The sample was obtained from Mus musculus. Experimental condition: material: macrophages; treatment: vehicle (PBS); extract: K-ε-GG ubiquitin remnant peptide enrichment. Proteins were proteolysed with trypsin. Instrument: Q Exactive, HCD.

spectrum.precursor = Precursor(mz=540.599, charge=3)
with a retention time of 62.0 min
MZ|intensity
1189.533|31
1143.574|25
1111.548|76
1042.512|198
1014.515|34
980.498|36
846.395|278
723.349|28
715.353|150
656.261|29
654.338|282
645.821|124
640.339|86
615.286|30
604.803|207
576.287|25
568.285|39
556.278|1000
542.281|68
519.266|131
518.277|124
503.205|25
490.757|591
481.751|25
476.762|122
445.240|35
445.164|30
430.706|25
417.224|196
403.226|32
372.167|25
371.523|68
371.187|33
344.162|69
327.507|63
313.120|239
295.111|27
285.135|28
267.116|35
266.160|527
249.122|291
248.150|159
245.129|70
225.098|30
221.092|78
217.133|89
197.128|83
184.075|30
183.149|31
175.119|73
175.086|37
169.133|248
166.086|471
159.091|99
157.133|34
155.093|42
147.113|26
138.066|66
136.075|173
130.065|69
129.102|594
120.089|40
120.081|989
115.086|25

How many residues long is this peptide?
Residues: 13.

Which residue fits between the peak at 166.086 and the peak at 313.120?
A gap of 147.034 fits methionine (M) with oxidation, residue mass 147.035.

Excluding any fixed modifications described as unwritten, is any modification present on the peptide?
Yes, the peptide is modified: oxidation on M12.

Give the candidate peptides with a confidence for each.
HKPFVSHFMPVM[Oxidation]F
Assignment confidence: 0.99
Not ruled out: none in contention

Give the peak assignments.
imm F 120.081
y1 166.086
PV-CO internal 169.133
PV internal 197.128
PF-CO internal 217.133
SH internal 225.098
PF internal 245.129
b2-H2O 248.150
y2-CH4SO 249.122
b2 266.160
HF internal 285.135
y2-H2O 295.111
y2 313.120
PVM[Oxidation] internal 344.162
SHF internal 372.167
b7++ 417.224
y4-CH4SO 445.240
b8-H2O++ 481.751
b8++ 490.757
SHFM internal 503.205
precursor-CH4SO+++ 519.266
b9++ 556.278
PFVSH internal 568.285
y5-CH4SO 576.287
b10++ 604.803
b11-NH3++ 645.821
b11++ 654.338
PFVSHF internal 715.353
y6-CH4SO 723.349
b8 980.498
b9 1111.548

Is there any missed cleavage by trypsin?
None.

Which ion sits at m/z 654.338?
m/z 654.338 corresponds to b11++, i.e. the first 11 residues (HKPFVSHFMPV), charge 2+.

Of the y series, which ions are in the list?
y1 and y2.

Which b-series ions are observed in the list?
b2, b7, b8, b9, b10 and b11.